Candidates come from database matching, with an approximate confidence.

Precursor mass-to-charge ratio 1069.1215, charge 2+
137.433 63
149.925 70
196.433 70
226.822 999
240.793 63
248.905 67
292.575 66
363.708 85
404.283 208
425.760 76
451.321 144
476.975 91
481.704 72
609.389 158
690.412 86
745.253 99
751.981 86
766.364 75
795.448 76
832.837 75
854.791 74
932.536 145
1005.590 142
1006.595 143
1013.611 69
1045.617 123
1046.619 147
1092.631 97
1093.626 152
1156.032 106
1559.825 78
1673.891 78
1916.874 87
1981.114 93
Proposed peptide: [TMTpro]-VSAQELLSPLADASK[TMTpro], almost certain
Formula: C82[13C]14H163N19[15N]4O30
Calculated monoisotopic mass: 2136.2287 Da
Mass error: -0.1 ppm
Bond coverage: 8 of 14
Neutral mass: 2136.228 Da
Explained peaks: [(451.321, "y1"), (609.389, "y3"), (795.448, "y5"), (1005.590, "y7"), (1092.631, "y8"), (404.283, "b1"), (690.412, "b4"), (932.536, "b6"), (1045.617, "b7"), (1006.595, "y7 13C"), (1046.619, "b7 13C")]

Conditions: Digestion protease: trypsin. The spectra were recorded on Orbitrap Fusion Lumos.